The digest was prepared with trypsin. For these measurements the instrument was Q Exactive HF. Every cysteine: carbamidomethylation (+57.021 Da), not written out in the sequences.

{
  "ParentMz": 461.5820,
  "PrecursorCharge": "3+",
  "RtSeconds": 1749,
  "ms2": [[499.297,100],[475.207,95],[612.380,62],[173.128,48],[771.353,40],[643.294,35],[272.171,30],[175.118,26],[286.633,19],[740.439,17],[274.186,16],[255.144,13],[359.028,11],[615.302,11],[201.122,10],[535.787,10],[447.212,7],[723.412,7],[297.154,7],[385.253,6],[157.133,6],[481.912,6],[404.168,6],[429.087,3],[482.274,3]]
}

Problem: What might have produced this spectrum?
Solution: {"RCSAPAQINIPR": "99%"}

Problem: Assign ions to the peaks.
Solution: y4 = 499.297; b4 = 475.207; y5 = 612.380; b7 = 771.353; b6 = 643.294; y2 = 272.171; y1 = 175.118; b5^2+ = 286.633; y6 = 740.439; y2-NH3 = 255.144; a6 = 615.302; a4 = 447.212; y6-NH3 = 723.412; int PAQ = 297.154; y3 = 385.253; b3 = 404.168; y4-NH3 = 482.274

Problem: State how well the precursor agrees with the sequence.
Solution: We calculate m/z 461.5822, so the error is -0.5 ppm.